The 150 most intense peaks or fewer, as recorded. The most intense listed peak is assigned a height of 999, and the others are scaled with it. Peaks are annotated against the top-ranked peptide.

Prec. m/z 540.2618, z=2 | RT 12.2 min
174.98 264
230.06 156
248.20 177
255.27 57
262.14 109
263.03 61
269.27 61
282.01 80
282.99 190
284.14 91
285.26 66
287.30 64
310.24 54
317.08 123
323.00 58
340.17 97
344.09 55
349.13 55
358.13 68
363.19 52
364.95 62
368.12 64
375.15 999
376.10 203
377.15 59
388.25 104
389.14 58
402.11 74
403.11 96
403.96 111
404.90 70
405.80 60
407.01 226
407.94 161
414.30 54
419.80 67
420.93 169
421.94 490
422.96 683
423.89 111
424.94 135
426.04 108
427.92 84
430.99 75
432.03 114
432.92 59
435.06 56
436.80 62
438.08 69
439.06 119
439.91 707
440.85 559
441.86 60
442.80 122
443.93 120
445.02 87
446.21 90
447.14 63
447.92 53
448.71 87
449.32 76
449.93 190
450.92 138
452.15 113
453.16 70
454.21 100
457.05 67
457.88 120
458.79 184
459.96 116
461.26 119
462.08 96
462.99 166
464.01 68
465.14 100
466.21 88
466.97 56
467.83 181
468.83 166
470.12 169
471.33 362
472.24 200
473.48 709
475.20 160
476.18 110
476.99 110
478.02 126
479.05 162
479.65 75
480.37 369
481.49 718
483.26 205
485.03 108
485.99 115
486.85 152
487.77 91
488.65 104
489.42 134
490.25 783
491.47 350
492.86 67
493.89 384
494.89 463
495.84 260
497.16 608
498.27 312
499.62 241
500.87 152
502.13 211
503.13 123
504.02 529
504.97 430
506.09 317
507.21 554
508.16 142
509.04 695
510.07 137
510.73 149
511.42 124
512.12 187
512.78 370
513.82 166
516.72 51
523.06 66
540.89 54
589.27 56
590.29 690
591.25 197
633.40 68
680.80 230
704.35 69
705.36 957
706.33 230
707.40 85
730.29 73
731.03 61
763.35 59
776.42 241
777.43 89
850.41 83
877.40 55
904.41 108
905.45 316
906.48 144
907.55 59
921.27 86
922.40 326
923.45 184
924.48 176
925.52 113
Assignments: y3 375.15; y3 13C 376.10; b2 388.25; b3 475.20; y4 490.25; b4 590.29; b4 13C 591.25; b5 705.36; b5 13C 706.33; y7 763.35; b6 776.42; b6 13C 777.43; a7 877.40; b7 905.45; b7 13C 906.48
Possible peptides:
1. (+229.16)-SASDDAER - 99%
PTMs: a TMT 6/10/11-plex tag on the N-terminus
Observed mass: 1078.509 Da
Residues the ladder does not order: none

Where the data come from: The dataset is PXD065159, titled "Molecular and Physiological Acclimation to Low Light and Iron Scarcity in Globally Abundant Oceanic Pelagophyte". Sample organism: Pelagomonas calceolata. Recorded for this sample: strain: CCMP1756; material: cells; medium: Aquil synthetic seawater; mixed conditions: iron replete, deplete and resupply at high and low light, day and night, plus pooled reference; fraction: 4. Protease used: trypsin. Instrument and fragmentation method: LTQ Orbitrap Velos, CID. Fragment masses are of low resolution, good to about 0.5 m/z.